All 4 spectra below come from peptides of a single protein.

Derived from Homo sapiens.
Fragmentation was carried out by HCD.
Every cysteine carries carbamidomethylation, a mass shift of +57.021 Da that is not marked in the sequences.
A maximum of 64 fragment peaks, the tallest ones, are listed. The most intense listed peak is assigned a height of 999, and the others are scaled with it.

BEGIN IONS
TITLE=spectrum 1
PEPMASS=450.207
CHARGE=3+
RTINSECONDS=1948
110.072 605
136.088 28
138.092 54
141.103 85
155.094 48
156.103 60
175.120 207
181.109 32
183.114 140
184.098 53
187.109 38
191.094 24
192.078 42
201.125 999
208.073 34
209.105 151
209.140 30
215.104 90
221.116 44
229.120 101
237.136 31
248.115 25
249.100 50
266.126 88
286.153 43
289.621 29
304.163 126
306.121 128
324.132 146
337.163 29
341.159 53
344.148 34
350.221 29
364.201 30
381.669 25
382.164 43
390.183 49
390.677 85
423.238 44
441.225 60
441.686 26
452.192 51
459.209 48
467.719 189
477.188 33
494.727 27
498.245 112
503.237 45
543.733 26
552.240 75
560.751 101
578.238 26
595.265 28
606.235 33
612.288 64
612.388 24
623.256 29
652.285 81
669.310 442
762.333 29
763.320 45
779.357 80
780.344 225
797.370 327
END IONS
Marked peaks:
  175.120 y1 +R
  304.163 y2 +E
  441.225 y3 +H
  221.116 y3(2+)
  498.245 y4 +G
  612.288 y5 +N
  669.310 y6 +G
  797.370 y7 +Q
  467.719 y8(2+) +H
  503.237 y9(2+) +A
  560.751 y10(2+) +D
  229.120 b2 +DL
  344.148 b3 +D
  552.240 b5 +AH
  286.153 y2-18
  595.265 y5-17
  652.285 y6-17
  779.357 y7-18
  780.344 y7-17
  390.183 y7-18(2+)
  390.677 y7-17(2+)
  459.209 y8-17(2+)
  494.727 y9-17(2+)
  201.125 a2
  181.109 int(AH-28)
  209.105 int(AH)
  266.126 int(HQ)
  324.132 int(DAH)
  337.163 int(AHQ)
  452.192 int(DAHQ)
  110.072 immonium H
Hits:
1. DLDAHQGNGHER 0.99

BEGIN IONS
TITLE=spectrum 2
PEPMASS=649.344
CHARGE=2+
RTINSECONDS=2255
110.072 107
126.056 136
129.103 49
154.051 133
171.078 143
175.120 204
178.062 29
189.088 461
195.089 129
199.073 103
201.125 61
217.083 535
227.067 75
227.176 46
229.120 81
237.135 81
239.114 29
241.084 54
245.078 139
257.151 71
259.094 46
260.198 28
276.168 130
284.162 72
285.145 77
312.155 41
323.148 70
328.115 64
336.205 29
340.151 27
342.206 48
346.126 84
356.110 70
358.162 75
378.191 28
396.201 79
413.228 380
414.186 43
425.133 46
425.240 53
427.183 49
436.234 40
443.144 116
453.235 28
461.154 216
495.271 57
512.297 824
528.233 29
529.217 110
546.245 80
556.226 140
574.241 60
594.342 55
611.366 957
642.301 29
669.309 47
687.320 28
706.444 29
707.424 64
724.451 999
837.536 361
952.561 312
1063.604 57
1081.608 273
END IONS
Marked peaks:
  175.120 y1 +R
  276.168 y2 +T
  413.228 y3 +H
  512.297 y4 +V
  611.366 y5 +V
  724.451 y6 +L
  837.536 y7 +L
  952.561 y8 +D
  1081.608 y9 +E
  217.083 b2 +SE
  346.126 b3 +E
  461.154 b4 +D
  574.241 b5 +L
  687.320 b6 +L
  396.201 y3-17
  495.271 y4-17
  594.342 y5-17
  706.444 y6-18
  707.424 y6-17
  1063.604 y9-18
  199.073 b2-18
  328.115 b3-18
  443.144 b4-18
  556.226 b5-18
  669.309 b6-18
  189.088 a2
  546.245 a5
  201.125 int(DL-28)
  227.067 int(ED-18)
  227.176 int(LL)
  229.120 int(DL)
  237.135 int(VH)
  239.114 int(HT)
  241.084 int(EE-18)
  245.078 int(ED)
  259.094 int(EE)
  336.205 int(VVH)
  340.151 int(EDL-18)
  342.206 int(DLL)
  358.162 int(EDL)
  110.072 immonium H
Hits:
1. SEEDLLVVHTR 0.99

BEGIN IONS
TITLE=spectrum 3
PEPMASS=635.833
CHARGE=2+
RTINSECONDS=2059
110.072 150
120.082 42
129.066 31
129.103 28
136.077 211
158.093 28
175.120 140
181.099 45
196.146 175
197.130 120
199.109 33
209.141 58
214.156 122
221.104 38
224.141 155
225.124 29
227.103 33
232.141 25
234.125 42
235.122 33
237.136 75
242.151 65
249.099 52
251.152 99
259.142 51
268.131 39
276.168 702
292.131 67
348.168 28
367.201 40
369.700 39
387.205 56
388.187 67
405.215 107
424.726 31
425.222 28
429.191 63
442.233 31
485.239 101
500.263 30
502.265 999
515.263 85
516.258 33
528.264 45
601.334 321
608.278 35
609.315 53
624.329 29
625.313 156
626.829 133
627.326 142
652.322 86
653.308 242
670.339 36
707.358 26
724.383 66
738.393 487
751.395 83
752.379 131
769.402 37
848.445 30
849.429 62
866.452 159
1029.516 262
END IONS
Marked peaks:
  175.120 y1 +R
  276.168 y2 +T
  502.265 y4 +PE
  601.334 y5 +V
  738.393 y6 +H
  369.700 y6(2+)
  1029.516 y8 +YQ
  515.263 y8(2+)
  242.151 b2 +QL
  405.215 b3 +Y
  670.339 b5 +QH
  769.402 b6 +V
  866.452 b7 +P
  158.093 y1-17
  259.142 y2-17
  485.239 y4-17
  224.141 b2-18
  225.124 b2-17
  387.205 b3-18
  388.187 b3-17
  652.322 b5-18
  653.308 b5-17
  751.395 b6-18
  752.379 b6-17
  848.445 b7-18
  849.429 b7-17
  424.726 b7-18(2+)
  425.222 b7-17(2+)
  214.156 a2
  626.829 parent-18(2+)
  627.326 parent-17(2+)
  197.130 int(VP)
  199.109 int(PE-28)
  209.141 int(HV-28)
  227.103 int(PE)
  237.136 int(HV)
  292.131 int(YQ)
  429.191 int(YQH)
  110.072 immonium H
  136.077 immonium Y
Hits:
1. QLYQHVPETR 0.99

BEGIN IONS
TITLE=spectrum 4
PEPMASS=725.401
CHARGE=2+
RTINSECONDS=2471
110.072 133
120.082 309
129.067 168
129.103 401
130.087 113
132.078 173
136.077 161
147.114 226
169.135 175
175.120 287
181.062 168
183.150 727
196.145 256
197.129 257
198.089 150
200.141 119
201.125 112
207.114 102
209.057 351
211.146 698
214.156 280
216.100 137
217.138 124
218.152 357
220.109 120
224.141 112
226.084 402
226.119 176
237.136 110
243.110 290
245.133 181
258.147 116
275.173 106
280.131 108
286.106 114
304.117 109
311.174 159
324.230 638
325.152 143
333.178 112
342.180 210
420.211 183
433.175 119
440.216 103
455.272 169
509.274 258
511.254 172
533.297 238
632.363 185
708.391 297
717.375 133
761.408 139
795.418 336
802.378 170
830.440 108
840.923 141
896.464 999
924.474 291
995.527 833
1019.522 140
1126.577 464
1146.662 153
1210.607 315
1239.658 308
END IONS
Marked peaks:
  175.120 y1 +R
  795.418 y7
  896.464 y8 +T
  995.527 y9 +V
  1126.577 y10 +M
  1239.658 y11 +L
  211.146 b2 +PI
  324.230 b3 +L
  455.272 b4 +M
  1019.522 b10
  183.150 a2
  136.077 immonium Y
Hits:
1. PILMVTSGGYQKR 0.99

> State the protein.
Histone deacetylase 11 (HDAC11, Q96DB2).

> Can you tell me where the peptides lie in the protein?
QLYQHVPETR (6-15), SEEDLLVVHTR (67-77), DLDAHQGNGHER (179-190), PILMVTSGGYQKR (295-307).

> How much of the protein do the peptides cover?
Coverage by residue: 46 of 347 (13%).